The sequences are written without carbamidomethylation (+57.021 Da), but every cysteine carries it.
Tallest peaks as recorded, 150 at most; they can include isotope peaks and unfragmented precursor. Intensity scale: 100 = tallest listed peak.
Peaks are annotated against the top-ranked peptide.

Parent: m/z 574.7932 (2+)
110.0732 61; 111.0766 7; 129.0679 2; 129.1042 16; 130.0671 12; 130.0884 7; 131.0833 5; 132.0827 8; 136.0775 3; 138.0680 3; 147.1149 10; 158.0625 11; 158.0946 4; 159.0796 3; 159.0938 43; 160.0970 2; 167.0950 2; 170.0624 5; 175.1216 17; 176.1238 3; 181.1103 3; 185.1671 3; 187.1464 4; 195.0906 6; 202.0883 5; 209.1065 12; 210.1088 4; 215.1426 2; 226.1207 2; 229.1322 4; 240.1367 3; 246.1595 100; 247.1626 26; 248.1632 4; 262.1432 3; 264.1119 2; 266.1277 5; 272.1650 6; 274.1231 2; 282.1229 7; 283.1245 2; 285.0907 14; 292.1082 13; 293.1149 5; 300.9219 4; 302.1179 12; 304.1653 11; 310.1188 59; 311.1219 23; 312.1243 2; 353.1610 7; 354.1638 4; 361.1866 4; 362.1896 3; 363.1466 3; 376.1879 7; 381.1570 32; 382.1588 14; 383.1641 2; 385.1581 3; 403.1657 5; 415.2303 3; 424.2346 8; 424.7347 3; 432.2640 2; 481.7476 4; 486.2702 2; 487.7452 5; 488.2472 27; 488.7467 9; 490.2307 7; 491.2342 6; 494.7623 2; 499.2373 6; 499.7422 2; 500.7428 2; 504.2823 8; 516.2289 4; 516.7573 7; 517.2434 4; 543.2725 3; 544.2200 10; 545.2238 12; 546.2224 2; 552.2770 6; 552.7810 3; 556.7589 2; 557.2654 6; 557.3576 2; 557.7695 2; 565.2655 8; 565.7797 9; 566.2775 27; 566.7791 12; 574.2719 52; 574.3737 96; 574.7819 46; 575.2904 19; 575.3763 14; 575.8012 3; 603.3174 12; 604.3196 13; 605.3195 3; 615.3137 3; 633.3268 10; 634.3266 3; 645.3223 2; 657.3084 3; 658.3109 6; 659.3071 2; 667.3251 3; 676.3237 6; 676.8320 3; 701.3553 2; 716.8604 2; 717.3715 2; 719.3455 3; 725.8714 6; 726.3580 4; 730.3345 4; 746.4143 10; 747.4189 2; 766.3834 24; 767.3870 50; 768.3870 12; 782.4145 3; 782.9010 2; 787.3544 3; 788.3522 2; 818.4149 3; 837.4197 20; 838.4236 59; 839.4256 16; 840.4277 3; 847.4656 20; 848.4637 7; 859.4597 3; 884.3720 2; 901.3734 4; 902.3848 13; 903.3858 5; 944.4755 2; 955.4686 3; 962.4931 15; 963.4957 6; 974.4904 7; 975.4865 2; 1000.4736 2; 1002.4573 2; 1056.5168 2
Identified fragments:
- 147.1149: y1 +K
- 262.1432: y2 +D
- 376.1879: y3 +N
- 504.2823: y4 +K
- 633.3268: y5 +E
- 746.4143: y6 +L
- 847.4656: y7 +T
- 424.2346: y7²⁺
- 962.4931: y8 +D
- 481.7476: y8²⁺
- 302.1179: b2 +WD
- 403.1657: b3 +T
- 1002.4573: b8
- 129.1042: y1-H2O
- 130.0884: y1-NH3
- 486.2702: y4-H2O
- 615.3137: y5-H2O
- 415.2303: y7-H2O²⁺
- 944.4755: y8-H2O
- 385.1581: b3-H2O
- 274.1231: a2
- 565.7797: prec-H2O²⁺
- 566.2775: prec-NH3²⁺
- 159.0938: imm. W
- 160.0970: imm. W iso1
- 424.7347: y7²⁺ iso1
- 566.7791: prec-NH3²⁺ iso1
- 634.3266: y5 iso1
- 747.4189: y6 iso1
- 848.4637: y7 iso1
- 963.4957: y8 iso1
Proposed peptide: WDTLEKNDK (confidence 99%)
Formula: C50H77N13O18 | Mass error: +18.2 ppm | Share of listed intensity explained: 18% | Bond coverage: 8 of 8 | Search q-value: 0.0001 | Neutral mass: 1147.572 Da | Order taken from the database: none
Apparently also in the isolation window: DGHAYIEDAR (2+), giving y1 175.1216, y2 246.1595, b3 310.1188, y3 361.1866, b4 381.1570, y4 490.2307, b5 544.2200, y5 603.3174, b6 657.3084, y6 766.3834, y7 837.4197

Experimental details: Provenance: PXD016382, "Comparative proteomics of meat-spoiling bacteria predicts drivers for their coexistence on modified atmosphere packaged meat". Recorded for this sample: material: bacterial cells; medium: meat simulation medium; time: exponential growth phase. For digestion, trypsin was used. Fragment spectra were generated by HCD and measured on Q Exactive HF-X.